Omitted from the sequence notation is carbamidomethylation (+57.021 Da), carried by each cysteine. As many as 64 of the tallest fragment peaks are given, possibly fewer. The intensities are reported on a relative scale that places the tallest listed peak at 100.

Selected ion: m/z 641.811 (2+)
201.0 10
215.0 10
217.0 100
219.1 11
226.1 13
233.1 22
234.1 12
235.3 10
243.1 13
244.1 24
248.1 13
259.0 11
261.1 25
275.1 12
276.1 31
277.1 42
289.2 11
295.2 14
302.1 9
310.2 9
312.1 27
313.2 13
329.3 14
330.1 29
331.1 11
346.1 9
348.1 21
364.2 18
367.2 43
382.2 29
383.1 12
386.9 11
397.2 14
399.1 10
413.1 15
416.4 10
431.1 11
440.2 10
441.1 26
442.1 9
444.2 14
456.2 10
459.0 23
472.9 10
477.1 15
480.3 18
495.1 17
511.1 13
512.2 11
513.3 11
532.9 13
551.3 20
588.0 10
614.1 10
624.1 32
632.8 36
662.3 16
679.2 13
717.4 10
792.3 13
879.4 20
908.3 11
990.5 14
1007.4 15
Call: DCQSIQAIGYK
Assignment confidence: 99%
Other contenders: n/a
Formula: C54H87N15O19S; Theoretical neutral mass: 1281.6023 Da; Intensity explained: 24%; Bonds covered: 8 of 10; Source protein: tRNA dimethylallyltransferase (miaA, O31795); Precursor neutral mass: 1281.607 Da; Order taken from the database: D1-C2, Y10-K11
Explained peaks:
- y2+, 310.2
- y3+, 367.2
- y4+, 480.3
- y5+, 551.3
- y6+, 679.2
- y7+, 792.3
- y8+, 879.4
- y8++, 440.2
- y9+, 1007.4
- b2+, 276.1
- y6-NH3+, 662.3
- y9-NH3+, 990.5
- a2+, 248.1
- prec-H2O++, 632.8

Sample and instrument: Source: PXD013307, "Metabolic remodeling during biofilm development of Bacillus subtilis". The sample was sourced from Bacillus subtilis subsp. subtilis NCIB 3610 = ATCC 6051 = DSM 10. The sample was digested using trypsin. Fragmentation mode: HCD. Fragment tolerance: 0.5 m/z.